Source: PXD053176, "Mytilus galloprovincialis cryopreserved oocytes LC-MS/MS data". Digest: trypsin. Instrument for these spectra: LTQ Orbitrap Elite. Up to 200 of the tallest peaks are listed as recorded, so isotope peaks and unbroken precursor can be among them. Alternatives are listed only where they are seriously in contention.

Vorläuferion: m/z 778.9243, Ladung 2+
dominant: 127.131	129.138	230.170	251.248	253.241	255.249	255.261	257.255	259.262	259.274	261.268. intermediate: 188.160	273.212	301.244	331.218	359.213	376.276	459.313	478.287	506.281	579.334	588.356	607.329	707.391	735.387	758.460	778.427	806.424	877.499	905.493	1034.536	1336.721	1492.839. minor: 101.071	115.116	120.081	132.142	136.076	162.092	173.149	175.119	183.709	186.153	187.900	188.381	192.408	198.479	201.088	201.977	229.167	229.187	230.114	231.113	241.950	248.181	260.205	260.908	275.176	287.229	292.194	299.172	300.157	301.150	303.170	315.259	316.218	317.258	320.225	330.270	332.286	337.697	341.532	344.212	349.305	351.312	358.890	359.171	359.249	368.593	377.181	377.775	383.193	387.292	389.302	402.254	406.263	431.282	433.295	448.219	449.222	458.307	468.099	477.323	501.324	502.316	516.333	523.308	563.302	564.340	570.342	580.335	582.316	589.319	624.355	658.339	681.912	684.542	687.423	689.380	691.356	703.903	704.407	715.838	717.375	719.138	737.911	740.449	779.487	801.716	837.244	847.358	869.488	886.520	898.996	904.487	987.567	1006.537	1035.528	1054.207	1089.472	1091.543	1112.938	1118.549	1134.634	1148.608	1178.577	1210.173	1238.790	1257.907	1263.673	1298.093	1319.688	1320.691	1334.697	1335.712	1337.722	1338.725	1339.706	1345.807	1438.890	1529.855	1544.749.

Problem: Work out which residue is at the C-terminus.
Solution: Residue: lysine (K).

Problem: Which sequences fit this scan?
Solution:
* [TMT6plex]-EFTQAVEM[Oxidation]K[TMT6plex]: confident, 99%

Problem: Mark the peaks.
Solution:
- 230.17: cleaved tag
- 127.13: reporter
- 129.14: reporter
- 806.42: b5
- 735.39: b4
- 359.21: b1
- 331.22: a1
- 506.28: b2
- 905.49: b6
- 376.28: y1
- 588.36: y3-CH4SO
- 607.33: b3
- 459.31: y2-CH4SO
- 877.50: a6
- 707.39: a4
- 758.46: y5-CH4SO
- 478.29: a2
- 778.43: a5
- 1034.54: b7
- 579.33: a3
- 687.42: y4-CH4SO
- 1006.54: a7
- 987.57: y7-CH4SO
- 1134.63: y8-CH4SO
- 886.52: y6-CH4SO
- 301.15: internal TQA
- 589.32: b3-H2O
- 448.22: internal FTQA
- 717.38: b4-H2O
- 359.25: y1-NH3
- 120.08: imm F
- 377.18: internal FTQ
- 523.31: y2
- 359.17: internal FTQ-H2O
- 101.07: imm Q
- 299.17: internal QAV
- 300.16: internal AVE
- 449.22: internal FTQA 13C
- 580.34: a3 13C